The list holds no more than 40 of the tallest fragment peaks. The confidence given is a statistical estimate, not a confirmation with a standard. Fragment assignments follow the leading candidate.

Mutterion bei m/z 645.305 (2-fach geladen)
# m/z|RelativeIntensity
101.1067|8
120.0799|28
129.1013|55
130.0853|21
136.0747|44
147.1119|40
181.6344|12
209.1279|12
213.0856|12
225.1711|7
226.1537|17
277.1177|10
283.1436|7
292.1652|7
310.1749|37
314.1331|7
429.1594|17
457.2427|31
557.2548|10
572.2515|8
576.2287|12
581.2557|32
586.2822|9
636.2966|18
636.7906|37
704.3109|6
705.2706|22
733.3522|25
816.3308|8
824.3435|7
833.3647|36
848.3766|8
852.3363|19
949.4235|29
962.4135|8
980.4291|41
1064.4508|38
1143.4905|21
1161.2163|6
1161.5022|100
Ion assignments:
147.1119 → y1 +K
310.1749 → y2 +Y
457.2427 → y3 +F
586.2822 → y4 +E
733.3522 → y5 +F
848.3766 → y6 +D
949.4235 → y7 +T
1064.4508 → y8 +D
1161.5022 → y9 +P
581.2557 → y9(2+)
226.1537 → b2 +KP
557.2548 → b5 +DTD
833.3647 → b7 +FE
980.4291 → b8 +F
1143.4905 → b9 +Y
572.2515 → b9(2+)
129.1013 → y1-18
130.0853 → y1-17
292.1652 → y2-18
209.1279 → b2-17
816.3308 → b7-17
962.4135 → b8-18
101.1067 → a1
636.2966 → precursor-18(2+)
636.7906 → precursor-17(2+)
213.0856 → int. PD
277.1177 → int. FE
314.1331 → int. PDT
429.1594 → int. PDTD
576.2287 → int. PDTDF
705.2706 → int. PDTDFE
120.0799 → immonium F
136.0747 → immonium Y
Putative peptide: KPDTDFEFYK (high)
Chemical formula: C61H84N12O19 | Share of listed intensity explained: 93% | Bond coverage: 9 of 9 | Source protein: 26S proteasome regulatory subunit 6B homolog (RPT3, Q9SEI4) | Residues: 399-408 | Order not fixed by the main ion series: none

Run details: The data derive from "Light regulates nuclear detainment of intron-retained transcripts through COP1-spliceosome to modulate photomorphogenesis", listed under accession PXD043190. Organism of origin: Arabidopsis thaliana. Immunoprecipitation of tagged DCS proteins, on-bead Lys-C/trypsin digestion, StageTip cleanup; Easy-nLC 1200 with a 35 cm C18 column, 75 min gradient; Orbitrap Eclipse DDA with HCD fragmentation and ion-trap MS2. Conditions of this sample: genotype: DCS1 overexpression (YFP tag); treatment: immunoprecipitation bait DCS1 (YFP tag). The protein sample was treated with trypsin for digestion. Precursors were fragmented using HCD.